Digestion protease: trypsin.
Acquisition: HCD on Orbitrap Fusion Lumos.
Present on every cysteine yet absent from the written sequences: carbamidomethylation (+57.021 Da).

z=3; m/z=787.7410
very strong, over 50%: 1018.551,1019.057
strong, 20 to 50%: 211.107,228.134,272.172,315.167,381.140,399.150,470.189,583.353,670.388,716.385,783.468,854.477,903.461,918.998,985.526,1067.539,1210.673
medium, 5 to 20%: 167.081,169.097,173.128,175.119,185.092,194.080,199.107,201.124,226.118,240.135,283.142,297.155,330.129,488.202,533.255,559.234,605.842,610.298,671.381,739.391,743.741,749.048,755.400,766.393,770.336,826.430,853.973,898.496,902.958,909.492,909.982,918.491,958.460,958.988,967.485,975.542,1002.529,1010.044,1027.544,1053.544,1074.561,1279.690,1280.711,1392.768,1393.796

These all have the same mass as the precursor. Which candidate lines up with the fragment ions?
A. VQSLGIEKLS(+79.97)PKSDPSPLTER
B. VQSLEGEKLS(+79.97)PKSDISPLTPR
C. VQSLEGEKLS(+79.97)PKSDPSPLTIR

VQSLEGEKLS(+79.97)PKSDISPLTPR, labeled B. Number of matched b and y ions: 5 for A, 14 for B and 11 for C.

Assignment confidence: 99%
Identified fragments:
175.12 y1
272.17 y2
583.35 y5
670.39 y6
783.47 y7
898.50 y8
985.53 y9
1210.67 y11
605.84 y11(2+)
902.96 y16(2+)
967.49 y17(2+)
1067.54 y19(2+)
228.13 b2
315.17 b3
1279.69 y12-H3PO4
1392.77 y13-H3PO4
853.97 y16-H3PO4(2+)
918.49 y17-H3PO4(2+)
1018.55 y19-H3PO4(2+)
211.11 b2-NH3
297.16 b3-H2O
1053.54 b10-H3PO4
167.08 int SP-H2O
173.13 int SL-CO
185.09 int SP
199.11 int TP
201.12 int SL
854.48 y16-H3PO4(2+) M+1
903.46 y16(2+) M+1
1019.06 y19-H3PO4(2+) M+1